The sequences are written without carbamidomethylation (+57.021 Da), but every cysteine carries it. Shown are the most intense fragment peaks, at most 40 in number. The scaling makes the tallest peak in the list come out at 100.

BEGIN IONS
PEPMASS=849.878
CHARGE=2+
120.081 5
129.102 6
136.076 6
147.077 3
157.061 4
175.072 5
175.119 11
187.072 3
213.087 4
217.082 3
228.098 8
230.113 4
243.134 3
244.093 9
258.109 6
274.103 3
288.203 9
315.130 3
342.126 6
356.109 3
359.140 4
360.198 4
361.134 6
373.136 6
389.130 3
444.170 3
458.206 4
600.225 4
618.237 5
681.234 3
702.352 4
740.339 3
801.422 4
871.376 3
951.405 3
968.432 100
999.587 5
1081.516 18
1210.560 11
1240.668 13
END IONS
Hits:
1. SSADQEIPMCYELR (confidence 0.99)
Monoisotopic mass: 1697.7389 Da
Explained intensity: 80%
Cleavages seen: 9 of 13
Matched peaks: 136.076: Imm-Y, 147.077: a(2), 157.061: b(2)-H2O, 175.072: b(2), 175.119: y(1), 187.072: int(AD), 228.098: b(3)-H2O, 230.113: int(QE-CO), 243.134: int(EI), 244.093: int(DQ), 258.109: int(QE), 274.103: int(SAD), 288.203: y(2), 315.130: int(ADQ), 361.134: b(4), 373.136: int(DQE), 389.130: int(PMC), 444.170: int(ADQE), 600.225: b(6)-H2O, 618.237: b(6), 681.234: int(PMCYE), 740.339: y(5), 871.376: y(6), 951.405: y(7)-NH3, 968.432: y(7), 1081.516: y(8), 1210.560: y(9)

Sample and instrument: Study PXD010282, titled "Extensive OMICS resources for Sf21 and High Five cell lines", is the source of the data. Species in the dataset: Spodoptera frugiperda and Trichoplusia ni. enzyme=trypsin. Note that fragments of known charge are reported as if singly charged.